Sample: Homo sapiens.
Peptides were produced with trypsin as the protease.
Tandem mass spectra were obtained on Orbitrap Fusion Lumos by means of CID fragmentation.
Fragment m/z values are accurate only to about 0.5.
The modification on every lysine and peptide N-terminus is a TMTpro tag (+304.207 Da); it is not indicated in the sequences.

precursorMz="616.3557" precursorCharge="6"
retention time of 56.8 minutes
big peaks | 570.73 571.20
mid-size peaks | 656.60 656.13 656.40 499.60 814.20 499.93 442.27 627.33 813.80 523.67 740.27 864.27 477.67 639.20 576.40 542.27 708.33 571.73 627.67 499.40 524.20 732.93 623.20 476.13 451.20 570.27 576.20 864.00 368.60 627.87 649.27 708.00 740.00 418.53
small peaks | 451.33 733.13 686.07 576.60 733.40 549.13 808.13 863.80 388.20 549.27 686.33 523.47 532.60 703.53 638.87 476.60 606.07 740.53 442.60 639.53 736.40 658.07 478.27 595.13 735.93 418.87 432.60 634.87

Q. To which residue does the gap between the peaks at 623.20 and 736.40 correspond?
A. Observed difference: 113.20. Matching residue: leucine or isoleucine (L/I). Residue mass: 113.08.

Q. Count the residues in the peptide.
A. 23 amino acid residues.

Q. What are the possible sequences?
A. NGFIQSLKDDPSQSTNVLGEAKK
Posterior probability: 0.99
Other possibilities: -

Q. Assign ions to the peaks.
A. 451.20 y1; 442.27 y2++; 571.20 y5++; 656.60 y13+++; 623.20 b3; 736.40 b4

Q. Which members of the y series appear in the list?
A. y1, y2, y5 and y13.